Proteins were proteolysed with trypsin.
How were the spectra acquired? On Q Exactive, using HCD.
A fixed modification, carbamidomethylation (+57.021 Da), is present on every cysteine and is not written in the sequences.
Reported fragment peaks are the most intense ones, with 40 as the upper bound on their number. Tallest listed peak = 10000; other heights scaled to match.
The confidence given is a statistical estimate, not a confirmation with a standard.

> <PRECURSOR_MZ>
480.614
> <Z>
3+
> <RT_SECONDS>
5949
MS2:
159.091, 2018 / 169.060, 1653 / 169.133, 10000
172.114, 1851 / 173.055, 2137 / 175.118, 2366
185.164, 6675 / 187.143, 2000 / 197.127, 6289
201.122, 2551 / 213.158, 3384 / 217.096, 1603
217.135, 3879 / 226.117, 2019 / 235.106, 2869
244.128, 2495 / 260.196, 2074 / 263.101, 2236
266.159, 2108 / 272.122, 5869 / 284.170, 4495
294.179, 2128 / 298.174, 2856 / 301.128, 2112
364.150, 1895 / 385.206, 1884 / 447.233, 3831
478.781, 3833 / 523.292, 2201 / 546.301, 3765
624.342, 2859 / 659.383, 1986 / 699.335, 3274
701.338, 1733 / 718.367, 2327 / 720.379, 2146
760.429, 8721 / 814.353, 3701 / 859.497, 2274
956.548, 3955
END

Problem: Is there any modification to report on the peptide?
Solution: No modification to report.

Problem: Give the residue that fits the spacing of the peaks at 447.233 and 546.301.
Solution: The gap equals 99.068 and corresponds to valine (V), which has a residue mass of 99.068.

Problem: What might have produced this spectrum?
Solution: {"DGVLVPVTIVYHK": "99%"}

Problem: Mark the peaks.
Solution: b2 (173.06); a3 (244.13); y2-H2O (266.16); b3 (272.12); y2 (284.17); internal PVT (298.17); b4 (385.21); y3 (447.23); y8^2 (478.78); y4 (546.30); y5 (659.38); y6 (760.43); y7 (859.50); y8 (956.55)

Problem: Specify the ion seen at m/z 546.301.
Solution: For m/z 546.301, the assignment is y4: the last 4 residues (VYHK), charge 1+.

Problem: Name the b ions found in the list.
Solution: b2, b3 and b4.

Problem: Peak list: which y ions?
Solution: y2, y3, y4, y5, y6, y7 and y8.